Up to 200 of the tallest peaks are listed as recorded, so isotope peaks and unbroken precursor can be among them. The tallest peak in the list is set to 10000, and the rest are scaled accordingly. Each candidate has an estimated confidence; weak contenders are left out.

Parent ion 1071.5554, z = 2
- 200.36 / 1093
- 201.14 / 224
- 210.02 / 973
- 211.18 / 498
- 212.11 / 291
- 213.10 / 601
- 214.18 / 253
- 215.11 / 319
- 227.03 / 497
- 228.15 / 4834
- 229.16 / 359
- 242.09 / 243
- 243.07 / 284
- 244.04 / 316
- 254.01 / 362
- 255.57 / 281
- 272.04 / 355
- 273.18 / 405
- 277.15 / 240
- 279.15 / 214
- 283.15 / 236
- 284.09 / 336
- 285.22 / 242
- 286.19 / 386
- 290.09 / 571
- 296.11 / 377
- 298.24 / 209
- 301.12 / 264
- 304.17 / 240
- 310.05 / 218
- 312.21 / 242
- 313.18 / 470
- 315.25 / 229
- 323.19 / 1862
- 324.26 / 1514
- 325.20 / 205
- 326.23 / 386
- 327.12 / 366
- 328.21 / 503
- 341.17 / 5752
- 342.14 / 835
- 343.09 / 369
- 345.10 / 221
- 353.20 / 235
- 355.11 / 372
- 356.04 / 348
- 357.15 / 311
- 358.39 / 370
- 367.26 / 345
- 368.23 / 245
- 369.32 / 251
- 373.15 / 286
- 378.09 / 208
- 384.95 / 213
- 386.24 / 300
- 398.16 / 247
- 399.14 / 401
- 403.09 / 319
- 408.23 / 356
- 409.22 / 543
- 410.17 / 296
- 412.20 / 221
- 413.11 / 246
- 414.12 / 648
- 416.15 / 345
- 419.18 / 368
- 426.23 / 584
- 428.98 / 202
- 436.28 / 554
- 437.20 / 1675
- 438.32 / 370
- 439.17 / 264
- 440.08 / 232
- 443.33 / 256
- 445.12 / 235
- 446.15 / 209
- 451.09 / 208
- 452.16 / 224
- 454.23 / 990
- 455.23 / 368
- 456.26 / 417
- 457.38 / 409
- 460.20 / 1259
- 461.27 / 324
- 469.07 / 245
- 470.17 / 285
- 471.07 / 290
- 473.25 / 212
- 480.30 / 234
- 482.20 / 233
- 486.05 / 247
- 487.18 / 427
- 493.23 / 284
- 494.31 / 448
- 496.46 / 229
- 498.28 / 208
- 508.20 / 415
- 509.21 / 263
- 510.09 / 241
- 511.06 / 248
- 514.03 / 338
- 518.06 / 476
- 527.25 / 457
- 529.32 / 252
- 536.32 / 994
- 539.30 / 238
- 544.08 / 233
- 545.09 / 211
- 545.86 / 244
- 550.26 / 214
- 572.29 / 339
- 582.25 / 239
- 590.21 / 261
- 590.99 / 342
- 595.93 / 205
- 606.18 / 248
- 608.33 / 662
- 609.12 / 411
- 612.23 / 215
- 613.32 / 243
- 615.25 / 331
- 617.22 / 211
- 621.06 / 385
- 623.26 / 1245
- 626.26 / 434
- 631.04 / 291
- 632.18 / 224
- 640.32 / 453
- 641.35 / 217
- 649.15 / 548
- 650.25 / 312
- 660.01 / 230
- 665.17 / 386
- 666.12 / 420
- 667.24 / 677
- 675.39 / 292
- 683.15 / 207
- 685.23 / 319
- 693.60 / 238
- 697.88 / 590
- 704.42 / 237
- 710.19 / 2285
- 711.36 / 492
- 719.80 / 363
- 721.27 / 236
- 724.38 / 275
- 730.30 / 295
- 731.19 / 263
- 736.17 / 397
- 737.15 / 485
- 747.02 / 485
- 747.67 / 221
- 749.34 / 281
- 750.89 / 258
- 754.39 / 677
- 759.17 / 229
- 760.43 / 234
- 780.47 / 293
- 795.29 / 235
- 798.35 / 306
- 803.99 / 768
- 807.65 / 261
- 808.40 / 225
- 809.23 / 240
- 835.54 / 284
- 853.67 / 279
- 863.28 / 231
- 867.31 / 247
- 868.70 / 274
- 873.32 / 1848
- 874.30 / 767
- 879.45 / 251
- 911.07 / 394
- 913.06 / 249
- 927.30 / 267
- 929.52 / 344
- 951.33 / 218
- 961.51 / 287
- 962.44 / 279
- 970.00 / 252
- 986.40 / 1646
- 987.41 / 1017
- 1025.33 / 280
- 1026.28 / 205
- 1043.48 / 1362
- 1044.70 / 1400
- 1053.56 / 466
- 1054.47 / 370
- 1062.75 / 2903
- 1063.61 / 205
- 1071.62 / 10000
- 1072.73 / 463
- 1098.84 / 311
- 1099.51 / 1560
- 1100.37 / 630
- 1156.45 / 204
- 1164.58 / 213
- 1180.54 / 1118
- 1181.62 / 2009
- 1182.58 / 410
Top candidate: QVLIGDGAMGTLLYSYGIDR
Confidence: 0.99
Bond coverage: 13 of 19; Precursor neutral mass: 2141.096 Da
Ion assignments:
| m/z | ion |
|---|---|
| 210.02 | b(2)-H2O |
| 228.15 | b(2) |
| 290.09 | y(2) |
| 313.18 | a(3) |
| 323.19 | b(3)-H2O |
| 341.17 | b(3) |
| 403.09 | y(3) |
| 426.23 | a(4) |
| 436.28 | b(4)-H2O |
| 437.20 | b(4)-NH3 |
| 438.32 | b(4)-NH3 iso1 |
| 454.23 | b(4) |
| 455.23 | b(4) iso1 |
| 460.20 | y(4) |
| 461.27 | y(4) iso1 |
| 493.23 | b(5)-H2O |
| 608.33 | b(6)-H2O |
| 623.26 | y(5) |
| 626.26 | b(6) |
| 710.19 | y(6) |
| 711.36 | y(6) iso1 |
| 754.39 | b(8) |
| 873.32 | y(7) |
| 874.30 | y(7) iso1 |
| 986.40 | y(8) |
| 987.41 | y(8) iso1 |
| 1043.48 | b(11) |
| 1062.75 | precursor-H2O^2 |
| 1099.51 | y(9) |
| 1100.37 | y(9) iso1 |

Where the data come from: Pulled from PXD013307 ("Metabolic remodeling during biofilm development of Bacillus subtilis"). The sample was prepared from Bacillus subtilis subsp. subtilis NCIB 3610 = ATCC 6051 = DSM 10. Sample conditions: strain: NCIB 3610; material: pellicle biofilm cells; time: 32 h. Peptides were produced with trypsin as the protease. Fragmentation used: HCD. Fragments were measured at unit resolution, so match them within 0.5 m/z.